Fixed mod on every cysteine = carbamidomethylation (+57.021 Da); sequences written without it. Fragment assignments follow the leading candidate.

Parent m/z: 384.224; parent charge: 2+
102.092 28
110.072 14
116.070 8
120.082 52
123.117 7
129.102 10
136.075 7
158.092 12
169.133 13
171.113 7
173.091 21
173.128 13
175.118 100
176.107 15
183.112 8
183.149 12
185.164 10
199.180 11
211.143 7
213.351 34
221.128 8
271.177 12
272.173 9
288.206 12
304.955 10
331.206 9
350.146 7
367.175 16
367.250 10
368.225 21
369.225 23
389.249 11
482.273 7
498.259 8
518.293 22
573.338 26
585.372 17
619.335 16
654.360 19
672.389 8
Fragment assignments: 158.092 = y1-NH3, 171.113 = b2, 175.118 = y1, 272.173 = y2, 369.225 = y3, 498.259 = y4, 654.360 = y6
Best hit: LGVEPPR
Confidence: confident, 99%
Next best: nothing close
PTMs: none
Calculated monoisotopic mass: 766.4337 Da
Matched intensity: 27%
Backbone bonds with an ion: 6 of 6
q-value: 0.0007
Neutral mass: 766.433 Da
Order not shown by the fragments: none

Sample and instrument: The biological material was derived from Mycobacterium tuberculosis. Conditions of this sample: material: cells; medium: Middlebrook 7H9 with OADC; extract: whole-cell lysate, in-gel trypsin digest. Digestion was done with trypsin. Measured on Q Exactive.